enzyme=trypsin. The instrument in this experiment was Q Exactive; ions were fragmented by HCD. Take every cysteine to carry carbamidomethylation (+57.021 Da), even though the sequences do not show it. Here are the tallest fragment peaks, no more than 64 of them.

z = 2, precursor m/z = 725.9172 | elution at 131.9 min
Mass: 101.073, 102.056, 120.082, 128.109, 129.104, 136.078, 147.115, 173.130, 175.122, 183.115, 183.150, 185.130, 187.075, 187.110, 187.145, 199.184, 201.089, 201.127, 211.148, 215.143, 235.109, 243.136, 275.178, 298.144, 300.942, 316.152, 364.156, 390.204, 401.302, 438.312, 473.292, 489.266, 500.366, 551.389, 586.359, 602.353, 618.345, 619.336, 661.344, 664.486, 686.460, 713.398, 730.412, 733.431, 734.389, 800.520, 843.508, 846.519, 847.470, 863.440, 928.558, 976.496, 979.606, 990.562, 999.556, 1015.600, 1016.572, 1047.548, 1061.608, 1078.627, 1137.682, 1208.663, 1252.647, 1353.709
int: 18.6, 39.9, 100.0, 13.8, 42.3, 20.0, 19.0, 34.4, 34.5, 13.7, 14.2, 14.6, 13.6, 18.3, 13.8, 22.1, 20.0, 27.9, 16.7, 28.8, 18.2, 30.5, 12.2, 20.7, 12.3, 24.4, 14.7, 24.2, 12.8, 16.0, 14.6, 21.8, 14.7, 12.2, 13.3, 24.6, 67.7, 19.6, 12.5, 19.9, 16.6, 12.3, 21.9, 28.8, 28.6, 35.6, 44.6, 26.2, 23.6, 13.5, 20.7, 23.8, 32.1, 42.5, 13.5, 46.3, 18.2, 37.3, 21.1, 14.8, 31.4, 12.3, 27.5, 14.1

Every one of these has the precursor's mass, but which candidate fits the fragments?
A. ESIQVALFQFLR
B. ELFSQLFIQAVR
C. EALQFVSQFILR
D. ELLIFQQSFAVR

Final answer: B, ELFSQLFIQAVR.

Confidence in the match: high, 99%
Fragment matches: F immonium (120.08) | a1 (102.06) | y1 (175.12) | b2 (243.14) | a2 (215.14) | y6 (733.43) | y7 (846.52) | b3 (390.20) | y9 (1061.61) | y4 (473.29) | y5 (586.36) | y10 (1208.66)